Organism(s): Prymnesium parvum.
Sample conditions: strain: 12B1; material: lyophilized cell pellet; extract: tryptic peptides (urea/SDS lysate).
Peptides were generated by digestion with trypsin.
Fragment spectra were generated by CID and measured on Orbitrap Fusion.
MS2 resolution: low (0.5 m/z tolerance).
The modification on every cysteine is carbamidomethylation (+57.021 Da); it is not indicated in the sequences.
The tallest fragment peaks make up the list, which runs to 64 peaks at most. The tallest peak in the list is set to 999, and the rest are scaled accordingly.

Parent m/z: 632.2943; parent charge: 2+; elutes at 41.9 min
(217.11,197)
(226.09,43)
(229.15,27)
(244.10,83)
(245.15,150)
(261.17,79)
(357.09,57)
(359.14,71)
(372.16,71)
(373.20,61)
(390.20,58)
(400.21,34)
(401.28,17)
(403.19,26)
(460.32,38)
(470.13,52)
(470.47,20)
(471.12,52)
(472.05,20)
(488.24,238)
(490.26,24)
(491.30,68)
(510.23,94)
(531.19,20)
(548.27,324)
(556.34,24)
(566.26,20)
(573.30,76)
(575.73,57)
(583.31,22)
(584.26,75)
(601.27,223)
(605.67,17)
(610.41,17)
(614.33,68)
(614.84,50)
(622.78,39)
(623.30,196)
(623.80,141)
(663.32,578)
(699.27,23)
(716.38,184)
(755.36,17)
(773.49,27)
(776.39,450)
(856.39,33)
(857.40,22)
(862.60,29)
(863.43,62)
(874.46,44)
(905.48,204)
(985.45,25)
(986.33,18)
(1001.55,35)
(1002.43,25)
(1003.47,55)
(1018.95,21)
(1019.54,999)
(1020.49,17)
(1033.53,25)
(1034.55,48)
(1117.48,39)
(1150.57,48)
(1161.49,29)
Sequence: LMNEIDGTENK (very strong, 99%)
Modifications: none | Precursor mass error: -5.7 ppm | Matched intensity: 84% | Bonds covered: 10 of 10 | Measured neutral mass: 1262.574 Da
Peak identities: 217.11 a2, 244.10 y2-17, 245.15 b2, 261.17 y2, 359.14 b3, 372.16 y3-18, 390.20 y3, 460.32 a4, 470.13 b4-18, 471.12 b4-17, 472.05 b4-17 iso1, 488.24 b4, 491.30 y4, 510.23 y9(2+), 531.19 y5-17, 548.27 y5, 573.30 a5, 575.73 y10(2+), 583.31 b5-18, 584.26 b5-17, 601.27 b5, 623.30 p-18(2+), 663.32 y6, 699.27 b6-17, 716.38 b6, 755.36 b7-18, 773.49 b7, 776.39 y7, 856.39 b8-18, 874.46 b8, 905.48 y8, 985.45 b9-18, 1001.55 y9-18, 1003.47 b9, 1019.54 y9, 1020.49 y9 iso1, 1117.48 b10, 1150.57 y10